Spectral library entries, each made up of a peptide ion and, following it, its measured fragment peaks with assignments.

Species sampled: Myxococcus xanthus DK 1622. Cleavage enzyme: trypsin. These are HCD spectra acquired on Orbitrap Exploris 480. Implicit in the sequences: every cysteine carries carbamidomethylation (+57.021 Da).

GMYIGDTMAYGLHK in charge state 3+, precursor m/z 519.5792
250.163	18
256.093	20 int(GDT-H2O)
266.160	10 y2-H2O
274.103	37 int(GDT)
277.154	22 int(YI)
280.649	9
281.051	37
282.050	10
284.172	32 y2
286.141	9 int(IGD)
299.062	44
307.112	7
309.174	7 y5(2+)
344.978	7
352.133	26 b3
410.218	8 y7(2+)
415.037	18
436.227	15
454.280	32 y4
460.738	14 y8(2+)
537.757	11 y10-H2O(2+)
546.761	62 y10(2+)
549.317	14
563.293	9
603.304	31 y11(2+)
613.331	7
617.342	47 y5
650.364	36
684.831	12 y12(2+)
688.379	79 y6
742.884	16
819.418	30 y7
852.421	9
878.472	10
879.474	11
920.466	22 y8
946.419	8
1035.503	11 y9
1074.516	12
1092.514	100 y10
Match confidence: 0.99

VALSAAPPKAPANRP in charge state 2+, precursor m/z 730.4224
298.175	5
303.214	24
311.172	9
312.167	6
323.208	5 int(PPK)
382.210	8
400.221	12
411.221	7
414.229	11
425.748	5 y8(2+)
442.268	8 b5
474.275	69 y9(2+)
495.255	6
498.270	6
500.752	5
509.793	10 y10(2+)
513.291	10
520.273	20
554.306	11 y5
557.295	7
566.294	7
584.290	22
588.830	10 y12(2+)
591.806	13
602.291	100
615.366	14
625.344	8 y6
641.341	6
645.369	10 y13(2+)
686.359	14
694.362	11
712.382	49
713.364	55
821.428	19
850.487	13 y8
892.460	9
947.543	100 y9
1018.581	16 y10
1089.615	6 y11
1176.659	9 y12
Match confidence: 0.99